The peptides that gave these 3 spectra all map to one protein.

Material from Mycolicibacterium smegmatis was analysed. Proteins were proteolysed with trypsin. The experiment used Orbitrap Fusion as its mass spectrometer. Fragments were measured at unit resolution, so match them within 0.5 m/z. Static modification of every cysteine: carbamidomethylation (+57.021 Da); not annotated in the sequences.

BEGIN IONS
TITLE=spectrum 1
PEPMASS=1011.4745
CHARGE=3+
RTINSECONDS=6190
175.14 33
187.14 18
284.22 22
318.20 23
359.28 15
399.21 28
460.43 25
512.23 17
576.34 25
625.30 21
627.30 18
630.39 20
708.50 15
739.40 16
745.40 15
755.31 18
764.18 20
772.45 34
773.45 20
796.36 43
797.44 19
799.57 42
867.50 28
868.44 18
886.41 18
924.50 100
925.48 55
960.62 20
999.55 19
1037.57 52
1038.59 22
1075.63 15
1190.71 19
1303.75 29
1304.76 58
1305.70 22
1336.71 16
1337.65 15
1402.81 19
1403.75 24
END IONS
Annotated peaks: 175.14 (y1), 399.21 (b3), 512.23 (b4), 576.34 (y6), 625.30 (b5), 739.40 (y7), 764.18 (b13^2+), 772.45 (b6), 773.45 (b6 isotope), 796.36 (y8), 797.44 (y8 isotope), 799.57 (b14^2+), 867.50 (y9), 868.44 (y9 isotope), 924.50 (y10), 925.48 (y10 isotope), 1037.57 (y11), 1038.59 (y11 isotope), 1336.71 (y14), 1337.65 (y14 isotope)
Assignment: NHM(+15.99)IIM(+15.99)PDADLDQAVDALIGAGYGSAGER (firm)

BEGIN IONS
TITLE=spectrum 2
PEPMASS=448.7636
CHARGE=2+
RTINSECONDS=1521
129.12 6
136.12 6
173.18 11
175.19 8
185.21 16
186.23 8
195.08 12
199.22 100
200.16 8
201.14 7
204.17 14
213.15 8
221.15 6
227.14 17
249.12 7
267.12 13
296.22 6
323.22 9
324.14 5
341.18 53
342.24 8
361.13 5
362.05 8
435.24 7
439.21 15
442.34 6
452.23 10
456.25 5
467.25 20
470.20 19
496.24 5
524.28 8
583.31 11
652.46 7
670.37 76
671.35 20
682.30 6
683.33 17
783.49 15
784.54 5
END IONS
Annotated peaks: 129.12 (y1-H2O), 199.22 (a2), 204.17 (y2), 227.14 (b2), 296.22 (b3-H2O), 323.22 (y3-H2O), 341.18 (y3), 452.23 (y4-H2O), 470.20 (y4), 583.31 (y5), 652.46 (y6-H2O), 670.37 (y6), 671.35 (y6 isotope), 783.49 (y7), 784.54 (y7 isotope)
Assignment: LLSIEHGK (firm)

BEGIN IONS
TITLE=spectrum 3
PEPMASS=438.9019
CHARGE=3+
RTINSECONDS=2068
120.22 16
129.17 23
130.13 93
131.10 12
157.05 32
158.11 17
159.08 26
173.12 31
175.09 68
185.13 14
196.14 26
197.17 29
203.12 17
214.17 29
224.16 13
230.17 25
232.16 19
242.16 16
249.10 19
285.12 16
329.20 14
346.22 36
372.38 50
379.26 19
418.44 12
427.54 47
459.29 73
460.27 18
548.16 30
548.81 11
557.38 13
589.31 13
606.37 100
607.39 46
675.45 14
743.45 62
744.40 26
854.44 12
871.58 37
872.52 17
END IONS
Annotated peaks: 120.22 (immonium F), 157.05 (y1-H2O), 175.09 (y1 or a2), 185.13 (b2-H2O), 203.12 (b2), 214.17 (y2-H2O), 230.17 (y4^2+), 232.16 (y2), 329.20 (y3-NH3 or y8^3+), 346.22 (y3), 372.38 (y6^2+), 459.29 (y4), 460.27 (y4 isotope), 589.31 (y5-NH3), 606.37 (y5), 743.45 (y6), 744.40 (y6 isotope), 854.44 (y7-NH3), 871.58 (y7), 872.52 (y7 isotope)
Assignment: TTQIQHFINGR (firm)

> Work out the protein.
methylmalonate-semialdehyde dehydrogenase (CoA acylating) (mmsA, I7F8Q0).

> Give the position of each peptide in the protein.
TTQIQHFINGR (2-12), LLSIEHGK (87-94), NHMIIMPDADLDQAVDALIGAGYGSAGER (253-281).

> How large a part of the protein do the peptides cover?
9% coverage, from 48 of 506 residues.